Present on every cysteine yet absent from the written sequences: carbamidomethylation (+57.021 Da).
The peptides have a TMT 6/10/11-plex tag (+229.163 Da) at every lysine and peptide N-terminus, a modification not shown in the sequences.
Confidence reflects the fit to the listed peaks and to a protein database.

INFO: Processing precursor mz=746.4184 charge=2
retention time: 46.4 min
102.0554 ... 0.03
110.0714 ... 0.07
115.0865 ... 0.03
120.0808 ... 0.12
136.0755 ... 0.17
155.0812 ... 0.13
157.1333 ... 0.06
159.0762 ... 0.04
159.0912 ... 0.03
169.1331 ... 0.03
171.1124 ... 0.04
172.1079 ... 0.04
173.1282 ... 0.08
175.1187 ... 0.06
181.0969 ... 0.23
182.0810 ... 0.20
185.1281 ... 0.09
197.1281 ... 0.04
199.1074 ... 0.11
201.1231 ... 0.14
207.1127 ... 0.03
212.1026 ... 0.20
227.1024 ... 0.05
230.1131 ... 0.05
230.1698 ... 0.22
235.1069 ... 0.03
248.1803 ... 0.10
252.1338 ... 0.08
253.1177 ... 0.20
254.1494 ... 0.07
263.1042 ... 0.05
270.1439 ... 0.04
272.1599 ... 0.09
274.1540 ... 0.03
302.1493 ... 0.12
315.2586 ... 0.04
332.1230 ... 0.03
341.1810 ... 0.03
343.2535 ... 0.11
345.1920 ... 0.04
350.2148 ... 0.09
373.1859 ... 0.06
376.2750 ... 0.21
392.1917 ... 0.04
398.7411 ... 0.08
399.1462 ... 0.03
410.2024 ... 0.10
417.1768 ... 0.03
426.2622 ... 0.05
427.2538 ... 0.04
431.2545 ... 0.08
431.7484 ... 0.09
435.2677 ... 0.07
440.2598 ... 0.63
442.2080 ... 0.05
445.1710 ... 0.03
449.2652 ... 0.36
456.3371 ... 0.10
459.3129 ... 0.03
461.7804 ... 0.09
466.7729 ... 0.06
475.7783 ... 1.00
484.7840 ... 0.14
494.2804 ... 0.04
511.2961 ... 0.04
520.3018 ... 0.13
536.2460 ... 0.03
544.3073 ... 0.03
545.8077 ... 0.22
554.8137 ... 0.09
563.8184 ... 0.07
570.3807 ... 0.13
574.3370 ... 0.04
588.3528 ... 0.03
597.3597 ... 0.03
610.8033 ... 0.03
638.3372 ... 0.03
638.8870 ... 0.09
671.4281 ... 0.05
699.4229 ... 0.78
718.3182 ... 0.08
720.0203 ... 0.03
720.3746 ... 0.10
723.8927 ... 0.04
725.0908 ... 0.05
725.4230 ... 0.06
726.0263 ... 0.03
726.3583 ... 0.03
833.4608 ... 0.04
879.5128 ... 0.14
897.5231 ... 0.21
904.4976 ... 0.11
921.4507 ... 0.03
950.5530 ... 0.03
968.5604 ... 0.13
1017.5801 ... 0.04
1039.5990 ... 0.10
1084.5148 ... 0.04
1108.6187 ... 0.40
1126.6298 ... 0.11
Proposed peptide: IINEPTAASLAY
Probability correct: 99%
Formula: C65[13C]4H111N14[15N]O21
Precursor error: +2.6 ppm
Share of listed intensity explained: 35%
Backbone bonds with an ion: 10 of 11
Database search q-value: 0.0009
Protein's organism: Oceanidesulfovibrio marinus
Precursor neutral mass: 1490.822 Da
Order not shown by the fragments: P5-T6
Peaks accounted for: 102.0554 (immonium E), 136.0755 (immonium Y), 182.0810 (y1), 212.1026 (internal-AAS-H2O), 230.1131 (internal-AAS), 230.1698 (tag ion), 235.1069 (y2-H2O), 252.1338 (internal-PTA-H2O), 253.1177 (y2), 254.1494 (internal-ASL-H2O), 270.1439 (internal-PTA), 272.1599 (internal-ASL), 315.2586 (a1), 341.1810 (internal-PTAA), 343.2535 (b1), 456.3371 (b2), 570.3807 (b3), 671.4281 (a4), 699.4229 (b4), 879.5128 (b6-H2O), 897.5231 (b6), 950.5530 (b7-H2O), 968.5604 (b7), 1039.5990 (b8), 1108.6187 (b9-H2O), 1126.6298 (b9)

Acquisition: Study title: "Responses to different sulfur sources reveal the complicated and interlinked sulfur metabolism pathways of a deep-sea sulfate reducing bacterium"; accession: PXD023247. The sample material stems from Oceanidesulfovibrio marinus. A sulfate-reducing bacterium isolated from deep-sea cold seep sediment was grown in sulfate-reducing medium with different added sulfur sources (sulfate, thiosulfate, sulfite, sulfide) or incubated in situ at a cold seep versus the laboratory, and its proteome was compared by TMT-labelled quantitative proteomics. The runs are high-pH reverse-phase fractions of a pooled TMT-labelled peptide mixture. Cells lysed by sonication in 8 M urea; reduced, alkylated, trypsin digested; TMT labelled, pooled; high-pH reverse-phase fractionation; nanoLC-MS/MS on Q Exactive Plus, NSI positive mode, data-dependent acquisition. Conditions of this sample: run type: fraction series; strain: CS1; material: cells. Digestion: trypsin. Setup: Q Exactive Plus, HCD.